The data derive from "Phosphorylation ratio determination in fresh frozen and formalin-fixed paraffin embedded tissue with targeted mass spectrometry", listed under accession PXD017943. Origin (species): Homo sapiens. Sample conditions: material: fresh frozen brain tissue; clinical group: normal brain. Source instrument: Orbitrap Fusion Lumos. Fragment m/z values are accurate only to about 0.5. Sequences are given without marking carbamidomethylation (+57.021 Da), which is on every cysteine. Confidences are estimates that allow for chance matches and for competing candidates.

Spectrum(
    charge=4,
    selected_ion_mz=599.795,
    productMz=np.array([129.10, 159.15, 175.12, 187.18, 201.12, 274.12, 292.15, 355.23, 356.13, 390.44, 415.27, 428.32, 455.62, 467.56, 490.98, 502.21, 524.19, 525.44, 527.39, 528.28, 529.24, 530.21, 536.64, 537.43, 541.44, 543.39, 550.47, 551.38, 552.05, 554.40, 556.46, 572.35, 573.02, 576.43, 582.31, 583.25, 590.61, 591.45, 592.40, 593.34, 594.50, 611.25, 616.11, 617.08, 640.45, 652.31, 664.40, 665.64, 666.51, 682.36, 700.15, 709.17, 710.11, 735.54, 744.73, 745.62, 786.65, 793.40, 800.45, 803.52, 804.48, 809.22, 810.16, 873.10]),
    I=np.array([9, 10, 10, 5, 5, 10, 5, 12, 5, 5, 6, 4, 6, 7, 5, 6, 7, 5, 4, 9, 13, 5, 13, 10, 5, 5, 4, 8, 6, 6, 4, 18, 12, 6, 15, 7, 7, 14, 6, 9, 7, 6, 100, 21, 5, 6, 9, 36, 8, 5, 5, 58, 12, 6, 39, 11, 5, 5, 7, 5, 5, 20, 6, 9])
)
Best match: TSS(ph)PAQGAEASVSALRPDLGFVR (confidence 55%) / TS(ph)SPAQGAEASVSALRPDLGFVR (confidence 25%) / T(ph)SSPAQGAEASVSALRPDLGFVR (confidence 20%)
From protein: Plasmolipin (PLLP, Q9Y342); Taxon: Homo sapiens; Observed mass: 2395.151 Da
Fragment ions for the first candidate: 175.12 is y(1), 274.12 is y(2), 591.45 is y(5), 803.52 is y(7), 572.35 is y(10)++, 616.11 is y(11)++, 665.64 is y(12)++, 744.73 is y(14)++, 809.22 is y(15)++, 873.10 is y(17)++, 582.31 is y(17)+++, 524.19 is b(5), 652.31 is b(6), 611.25 is b(7)-H3PO4, 682.36 is b(8)-H3PO4, 355.23 is b(4)-H3PO4 or b(7)++, 709.17 is b(7) or y(13)++, 592.40 is y(5) isotope